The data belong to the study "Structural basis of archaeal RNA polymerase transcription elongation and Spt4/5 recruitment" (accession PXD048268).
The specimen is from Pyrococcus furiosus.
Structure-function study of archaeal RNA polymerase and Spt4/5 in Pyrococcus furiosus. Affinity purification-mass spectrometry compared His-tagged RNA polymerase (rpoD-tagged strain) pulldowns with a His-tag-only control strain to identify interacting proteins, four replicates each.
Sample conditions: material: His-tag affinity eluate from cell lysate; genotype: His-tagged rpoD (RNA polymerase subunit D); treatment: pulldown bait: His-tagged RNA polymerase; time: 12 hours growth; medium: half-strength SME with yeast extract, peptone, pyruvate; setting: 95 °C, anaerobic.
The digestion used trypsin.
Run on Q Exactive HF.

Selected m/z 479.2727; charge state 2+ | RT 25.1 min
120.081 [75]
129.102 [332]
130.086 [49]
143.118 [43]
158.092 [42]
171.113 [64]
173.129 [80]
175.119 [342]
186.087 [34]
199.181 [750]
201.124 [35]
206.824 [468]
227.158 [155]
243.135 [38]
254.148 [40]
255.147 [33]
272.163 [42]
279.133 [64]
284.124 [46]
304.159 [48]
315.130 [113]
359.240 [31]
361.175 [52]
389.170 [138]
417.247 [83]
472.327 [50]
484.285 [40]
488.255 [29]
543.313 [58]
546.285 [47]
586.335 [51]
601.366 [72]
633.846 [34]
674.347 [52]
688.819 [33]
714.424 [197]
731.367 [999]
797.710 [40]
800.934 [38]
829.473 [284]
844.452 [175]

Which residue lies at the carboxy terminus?
It is arginine (R).

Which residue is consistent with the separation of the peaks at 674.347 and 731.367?
Delta = 57.020; match: glycine (G) (residue mass 57.021).

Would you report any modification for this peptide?
Nope.

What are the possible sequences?
1. LLGQELER | 0.99

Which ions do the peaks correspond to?
  143.118 internal LG-CO
  158.092 y1-NH3
  171.113 internal LG
  175.119 y1
  186.087 internal GQ
  199.181 a2
  243.135 internal EL
  304.159 y2
  315.130 internal GQE
  417.247 y3
  546.285 y4
  674.347 y5
  731.367 y6
  844.452 y7

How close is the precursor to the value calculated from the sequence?
+1.8 ppm, based on a calculated m/z of 479.2718.

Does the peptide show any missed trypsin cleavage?
No site was missed.

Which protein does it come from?
UPF0284 protein PF0303 (PF0303, Q8U3Z6), residues 121 to 128.

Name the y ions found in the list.
y1, y2, y3, y4, y5, y6 and y7.